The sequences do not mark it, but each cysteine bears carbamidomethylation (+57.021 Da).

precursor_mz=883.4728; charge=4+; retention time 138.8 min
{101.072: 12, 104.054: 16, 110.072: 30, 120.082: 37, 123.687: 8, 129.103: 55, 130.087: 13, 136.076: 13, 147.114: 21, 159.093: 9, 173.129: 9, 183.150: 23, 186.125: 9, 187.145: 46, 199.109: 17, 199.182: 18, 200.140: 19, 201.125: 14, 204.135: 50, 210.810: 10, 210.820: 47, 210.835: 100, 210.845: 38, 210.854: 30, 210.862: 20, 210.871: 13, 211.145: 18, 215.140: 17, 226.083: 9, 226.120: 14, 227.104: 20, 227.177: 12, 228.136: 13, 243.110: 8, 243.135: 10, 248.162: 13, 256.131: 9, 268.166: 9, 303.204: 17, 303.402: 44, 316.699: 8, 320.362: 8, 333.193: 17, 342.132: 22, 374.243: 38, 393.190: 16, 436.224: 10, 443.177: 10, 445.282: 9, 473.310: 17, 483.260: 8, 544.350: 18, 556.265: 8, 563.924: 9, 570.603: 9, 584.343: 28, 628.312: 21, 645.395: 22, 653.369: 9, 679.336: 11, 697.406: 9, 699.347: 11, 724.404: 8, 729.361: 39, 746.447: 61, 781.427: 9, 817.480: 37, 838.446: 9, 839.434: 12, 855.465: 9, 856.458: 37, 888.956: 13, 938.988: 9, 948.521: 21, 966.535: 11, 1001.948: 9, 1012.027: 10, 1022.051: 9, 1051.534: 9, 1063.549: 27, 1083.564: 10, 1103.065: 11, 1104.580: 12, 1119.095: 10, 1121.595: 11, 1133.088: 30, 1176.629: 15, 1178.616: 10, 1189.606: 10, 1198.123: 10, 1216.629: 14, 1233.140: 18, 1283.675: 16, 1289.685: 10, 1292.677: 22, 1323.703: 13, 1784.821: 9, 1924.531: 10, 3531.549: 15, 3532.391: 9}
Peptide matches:
1. AKEAALGTNPLSLGANATNGDKFLLDMATTAVAVGK: 0.99
PTMs: none; Elemental formula: C153H256N42O51S; Precursor error: +4.8 ppm; Bond coverage: 21 of 35; Order taken from the database: A1-K2, E3-L6, G7-N9, S12-L13, A15-N16, A17-F23
Peak labels:
104.054 imm. M
120.082 imm. F
129.103 y1-H2O
130.087 y1-NH3
147.114 y1
186.125 y2-H2O
200.140 b2
204.135 y2
228.136 int(AVG)
243.110 int(GAN)
303.204 y3
374.243 y4
473.310 y5
544.350 y6
584.343 b6
645.395 y7
653.369 b14-H2O 2+
724.404 b8-H2O
746.447 y8
781.427 b17-H2O 2+
817.480 y9
838.446 b9-H2O
839.434 b9-NH3
856.458 b9
888.956 b19-H2O 2+
948.521 y10
1012.027 y20 2+
1063.549 y11
1104.580 y22 2+
1121.595 b23 2+
1133.088 y23 2+
1176.629 y12
1233.140 y25 2+
1283.675 b26-NH3 2+
1289.685 y26 2+

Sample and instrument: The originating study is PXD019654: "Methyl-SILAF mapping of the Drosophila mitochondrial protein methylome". Sample organism: Drosophila melanogaster. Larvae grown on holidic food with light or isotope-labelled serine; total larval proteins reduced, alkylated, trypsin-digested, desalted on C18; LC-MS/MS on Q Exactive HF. Proteolysis: trypsin. Fragmented using HCD.